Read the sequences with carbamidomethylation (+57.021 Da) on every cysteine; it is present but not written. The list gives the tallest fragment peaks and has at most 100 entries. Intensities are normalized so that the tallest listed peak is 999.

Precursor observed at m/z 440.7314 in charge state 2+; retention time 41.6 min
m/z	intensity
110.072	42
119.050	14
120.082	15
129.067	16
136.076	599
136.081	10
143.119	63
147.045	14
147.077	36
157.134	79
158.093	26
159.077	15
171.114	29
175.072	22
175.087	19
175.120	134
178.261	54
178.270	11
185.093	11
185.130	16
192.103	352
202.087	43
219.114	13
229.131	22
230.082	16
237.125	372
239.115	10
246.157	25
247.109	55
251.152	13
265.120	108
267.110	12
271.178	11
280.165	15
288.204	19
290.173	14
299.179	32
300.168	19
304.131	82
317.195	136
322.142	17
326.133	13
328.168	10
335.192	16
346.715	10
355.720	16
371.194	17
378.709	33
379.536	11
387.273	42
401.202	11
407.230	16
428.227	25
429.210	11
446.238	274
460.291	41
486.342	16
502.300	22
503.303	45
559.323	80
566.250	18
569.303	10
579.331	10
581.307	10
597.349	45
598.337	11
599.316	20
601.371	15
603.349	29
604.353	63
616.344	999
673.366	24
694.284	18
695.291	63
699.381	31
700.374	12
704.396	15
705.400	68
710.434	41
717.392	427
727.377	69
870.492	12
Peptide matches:
* YTGIEAAR 0.99
PTMs: none
Molecular formula: C38H61N11O13
Mass error: +3.6 ppm
Intensity explained: 68%
Bonds covered: 7 of 7
Taxon: Rhizobium etli
Order not shown by the fragments: none
Annotated peaks:
136.076  immonium Y
143.119  int(GI-CO)
158.093  y1-NH3
159.077  int(TG)
171.114  int(GI)
175.120  y1
229.131  y2-NH3
237.125  a2
246.157  y2
247.109  b2-H2O
265.120  b2
280.165  y5²⁺
300.168  y3-NH3
304.131  b3-H2O
317.195  y3
322.142  b3
371.194  int(GIEA)
428.227  y4-H2O
429.210  y4-NH3
446.238  y4
559.323  y5
598.337  y6-H2O
599.316  y6-NH3
616.344  y6
699.381  y7-H2O
717.392  y7

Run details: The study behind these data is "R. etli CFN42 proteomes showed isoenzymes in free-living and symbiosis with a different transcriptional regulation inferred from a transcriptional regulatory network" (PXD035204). The sample under study is from Rhizobium etli CFN 42. Comparative proteomics of Rhizobium etli CFN42 grown free-living for 6 h in ammonium-succinate minimal medium versus bacteroids isolated from Phaseolus vulgaris nodules at 18 days post-inoculation. Protein profiles were used to identify condition-specific isoenzymes and to infer transcriptional regulatory networks for each state. Conditions of this sample: strain: CFN42; material: bacteroids from root nodules; setting: symbiosis with Phaseolus vulgaris; time: 18 days post-inoculation. Protease used: trypsin. Instrument used: LTQ. Fragmentation used: HCD.